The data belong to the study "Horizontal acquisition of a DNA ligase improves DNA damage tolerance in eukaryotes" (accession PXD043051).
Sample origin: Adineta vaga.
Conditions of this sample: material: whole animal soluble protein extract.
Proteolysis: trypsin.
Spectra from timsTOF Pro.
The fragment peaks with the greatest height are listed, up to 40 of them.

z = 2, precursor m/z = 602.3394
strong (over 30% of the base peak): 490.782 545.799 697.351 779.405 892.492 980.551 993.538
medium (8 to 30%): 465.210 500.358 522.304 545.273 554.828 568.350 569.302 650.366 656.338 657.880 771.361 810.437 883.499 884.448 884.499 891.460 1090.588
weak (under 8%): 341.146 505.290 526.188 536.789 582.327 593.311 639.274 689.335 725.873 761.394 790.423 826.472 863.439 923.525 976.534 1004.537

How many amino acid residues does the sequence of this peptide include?
10 residues in total.

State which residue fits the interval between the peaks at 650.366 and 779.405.
The interval measures 129.039 and matches glutamate (E), residue mass 129.043.

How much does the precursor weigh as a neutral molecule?
By the relation M = (m/z − 1.00728) × 2, M is 1202.664 Da.

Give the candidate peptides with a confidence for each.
{"IPTIEQYAIR": 0.99}

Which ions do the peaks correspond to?
- y4, 522.30
- y9-H2O++, 536.79
- y9++, 545.80
- y5, 650.37
- y6-H2O, 761.39
- y6, 779.41
- y7, 892.49
- y8, 993.54
- y9, 1090.59

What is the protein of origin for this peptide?
T-complex protein 1 subunit epsilon (EDS130_LOCUS21470, A0A814R956, Adineta ricciae), residues 440 to 449; the same sequence is also encoded elsewhere (other genes: 3).

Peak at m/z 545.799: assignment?
m/z 545.799 is due to y9++, that is, the last 9 residues (PTIEQYAIR), charge 2+.

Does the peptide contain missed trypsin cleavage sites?
None were missed.

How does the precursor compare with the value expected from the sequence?
Against the calculated m/z of 602.3402, the error is -1.4 ppm.